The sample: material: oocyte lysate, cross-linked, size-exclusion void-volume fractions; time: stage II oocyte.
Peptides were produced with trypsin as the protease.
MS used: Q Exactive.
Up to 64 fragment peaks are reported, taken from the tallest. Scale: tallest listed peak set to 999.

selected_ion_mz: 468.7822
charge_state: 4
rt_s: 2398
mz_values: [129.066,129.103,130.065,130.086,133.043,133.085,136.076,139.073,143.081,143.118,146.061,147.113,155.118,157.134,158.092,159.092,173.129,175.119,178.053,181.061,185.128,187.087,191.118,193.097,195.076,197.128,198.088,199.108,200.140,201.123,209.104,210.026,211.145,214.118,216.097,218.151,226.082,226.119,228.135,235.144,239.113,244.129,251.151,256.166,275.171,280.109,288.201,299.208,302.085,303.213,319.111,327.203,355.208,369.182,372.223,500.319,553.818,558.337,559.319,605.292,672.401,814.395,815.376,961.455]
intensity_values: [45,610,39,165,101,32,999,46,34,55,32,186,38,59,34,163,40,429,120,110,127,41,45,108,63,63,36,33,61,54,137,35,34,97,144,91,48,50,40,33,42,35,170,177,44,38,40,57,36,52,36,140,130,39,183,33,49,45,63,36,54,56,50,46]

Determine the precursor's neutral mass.
In daltons, 1871.100, from (m/z − 1.00728) × 4.

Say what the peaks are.
147.113,y(1)+ +K
218.151,y(2)+ +A
275.171,y(3)+ +G
372.223,y(4)+ +P
500.319,y(5)+ +K
553.818,y(10)++
185.128,b(2)+ +IA
256.166,b(3)+ +A
327.203,b(4)+ +A
129.103,y(1)-H2O+
130.086,y(1)-NH3+
200.140,y(2)-H2O+
201.123,y(2)-NH3+
157.134,a(2)+
299.208,a(4)+
214.118,int(AAA)
226.119,int(PGA)
228.135,int(LGG)

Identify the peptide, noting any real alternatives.
IAAAILGGVDQIHIKPGAK
Estimated confidence: 99%
Competing matches: n/a

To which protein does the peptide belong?
rRNA 2'-O-methyltransferase fibrillarin (fbl.L, A0A8J0T448), residues 153 to 171 (other genes whose proteins hold it: 1).